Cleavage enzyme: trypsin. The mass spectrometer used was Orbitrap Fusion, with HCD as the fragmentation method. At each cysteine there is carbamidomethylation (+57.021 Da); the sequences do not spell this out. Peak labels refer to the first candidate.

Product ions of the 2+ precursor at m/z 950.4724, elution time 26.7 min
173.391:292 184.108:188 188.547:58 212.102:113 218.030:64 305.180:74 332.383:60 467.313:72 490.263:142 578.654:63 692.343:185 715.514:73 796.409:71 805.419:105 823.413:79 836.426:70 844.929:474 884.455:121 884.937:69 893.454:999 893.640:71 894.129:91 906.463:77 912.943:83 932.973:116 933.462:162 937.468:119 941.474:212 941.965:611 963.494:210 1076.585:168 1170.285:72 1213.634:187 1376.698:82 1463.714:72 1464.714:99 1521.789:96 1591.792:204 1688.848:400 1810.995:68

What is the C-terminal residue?
Residue: lysine (K).

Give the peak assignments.
305.18 y3 +TGK; 490.26 y5 +AN; 692.34 y7 +AM; 805.42 y8 +I; 906.46 y9 +T; 963.49 y10 +G; 1076.59 y11 +L; 1213.63 y12 +H; 1376.70 y13 +Y; 1463.71 y14 +S; 1591.79 y16 +AG; 796.41 y16²⁺; 1688.85 y17 +P; 844.93 y17²⁺; 893.45 y18²⁺ +P; 212.10 b2 +NP; 937.47 b9; 836.43 y17-NH3²⁺; 884.46 y18-H2O²⁺; 884.94 y18-NH3²⁺; 1464.71 b15-NH3; 184.11 a2; 941.47 precursor-H2O²⁺; 941.97 precursor-NH3²⁺

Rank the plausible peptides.
NPPAGSYHLGTIAMANTGK (confident)

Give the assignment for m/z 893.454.
mz=893.454; ion=y18²⁺; description=the last 18 residues (PPAGSYHLGTIAMANTGK), charge 2+